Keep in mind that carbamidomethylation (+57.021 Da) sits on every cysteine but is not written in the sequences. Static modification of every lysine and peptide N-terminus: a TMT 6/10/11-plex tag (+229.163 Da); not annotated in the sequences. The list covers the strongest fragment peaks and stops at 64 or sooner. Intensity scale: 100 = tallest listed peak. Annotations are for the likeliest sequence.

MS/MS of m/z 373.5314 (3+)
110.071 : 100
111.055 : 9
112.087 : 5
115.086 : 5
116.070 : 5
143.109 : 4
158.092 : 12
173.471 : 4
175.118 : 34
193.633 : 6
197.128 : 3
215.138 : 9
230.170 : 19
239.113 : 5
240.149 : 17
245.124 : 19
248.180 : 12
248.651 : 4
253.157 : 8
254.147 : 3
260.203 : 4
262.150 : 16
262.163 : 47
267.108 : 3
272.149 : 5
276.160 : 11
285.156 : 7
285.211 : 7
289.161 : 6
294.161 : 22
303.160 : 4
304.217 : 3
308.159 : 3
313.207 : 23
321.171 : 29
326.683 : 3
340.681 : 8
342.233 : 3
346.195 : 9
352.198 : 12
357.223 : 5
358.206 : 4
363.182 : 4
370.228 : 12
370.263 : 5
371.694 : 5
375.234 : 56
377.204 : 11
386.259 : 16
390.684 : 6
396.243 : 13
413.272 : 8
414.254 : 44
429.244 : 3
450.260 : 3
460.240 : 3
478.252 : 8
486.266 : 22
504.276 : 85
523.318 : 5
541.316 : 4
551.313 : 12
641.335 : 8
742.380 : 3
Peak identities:
175.118  y1 +R
262.150  y2 +S
375.234  y3 +L
504.276  y4 +E
641.335  y5 +H
321.171  y5++
742.380  y6 +T
371.694  y6++
377.204  b1 +M[Oxidation]
478.252  b2 +T
308.159  b3++ +H
158.092  y1-NH3
245.124  y2-NH3
357.223  y3-H2O
358.206  y3-NH3
486.266  y4-H2O
363.182  y6-NH3++
414.254  b2-CH4SO
460.240  b2-H2O
551.313  b3-CH4SO
450.260  a2
352.198  precursor-CH4SO+++
239.113  internal TH
267.108  internal HE
110.071  imm. H
112.087  imm. R-NH3
230.170  tag ion
Proposed peptides: {"M[Oxidation]THELSR": "near certain"}
Mods: oxidation on M1; Calculated mass: 1117.5753 Da; Precursor mass error: -2.6 ppm; Precursor neutral mass: 1117.572 Da

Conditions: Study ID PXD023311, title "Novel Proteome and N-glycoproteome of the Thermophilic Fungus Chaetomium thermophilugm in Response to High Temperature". In terms of species, the sample is from Thermochaetoides thermophila. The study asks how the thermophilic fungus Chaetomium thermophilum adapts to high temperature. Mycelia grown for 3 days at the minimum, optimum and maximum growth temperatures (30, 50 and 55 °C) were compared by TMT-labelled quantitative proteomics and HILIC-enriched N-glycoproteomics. Sample details: strain: CGMCC 3.17990; material: mycelium; medium: CCM medium; time: 3 days growth; temperature: 30, 50 and 55 °C mixed in one TMT set; fraction: 11. Proteins were digested with trypsin. Fragment spectra were generated by HCD and measured on Q Exactive Plus.